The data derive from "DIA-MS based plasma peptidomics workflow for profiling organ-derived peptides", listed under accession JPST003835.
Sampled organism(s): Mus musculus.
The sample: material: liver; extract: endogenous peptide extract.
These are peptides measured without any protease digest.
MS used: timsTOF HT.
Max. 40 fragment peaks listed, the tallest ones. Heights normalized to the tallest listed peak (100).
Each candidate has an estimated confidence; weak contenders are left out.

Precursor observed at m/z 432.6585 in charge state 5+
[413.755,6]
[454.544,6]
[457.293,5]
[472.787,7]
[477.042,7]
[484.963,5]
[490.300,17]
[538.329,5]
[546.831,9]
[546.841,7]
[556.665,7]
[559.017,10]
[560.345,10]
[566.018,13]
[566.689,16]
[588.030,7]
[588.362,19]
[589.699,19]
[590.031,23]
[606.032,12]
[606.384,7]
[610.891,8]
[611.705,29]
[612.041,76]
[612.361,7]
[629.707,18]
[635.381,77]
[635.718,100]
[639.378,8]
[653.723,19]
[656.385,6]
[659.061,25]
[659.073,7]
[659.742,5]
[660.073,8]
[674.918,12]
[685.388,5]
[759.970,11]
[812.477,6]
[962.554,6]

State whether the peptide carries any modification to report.
Yes, the peptide has acetylation on the N-terminus.

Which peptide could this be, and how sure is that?
(ac)-AAAAASRAVGAKLGLREIRVH (99%)

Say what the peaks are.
{"490.300": "y(8)++", "538.329": "y(9)-NH3++", "546.831": "y(9)++", "559.017": "y(15)+++", "588.030": "y(16)+++", "610.891": "y(10)++", "611.705": "y(17)+++", "635.381": "y(18)+++", "635.718": "b(19)+++", "659.061": "y(19)+++", "674.918": "y(12)++", "759.970": "y(14)++", "962.554": "y(8)-NH3"}

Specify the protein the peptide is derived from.
NADH dehydrogenase [ubiquinone] 1 alpha subcomplex subunit 2 (Ndufa2, Q9CQ75), residues 2 to 22.

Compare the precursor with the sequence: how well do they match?
The calculated value is m/z 432.6562, and the resulting error is +5.3 ppm.

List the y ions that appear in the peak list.
y8, y9, y10, y12, y14, y15, y16, y17, y18 and y19.

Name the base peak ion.
The ion b(19)+++ accounts for m/z 635.718: the first 19 residues (AAAAASRAVGAKLGLREIR), charge 3+.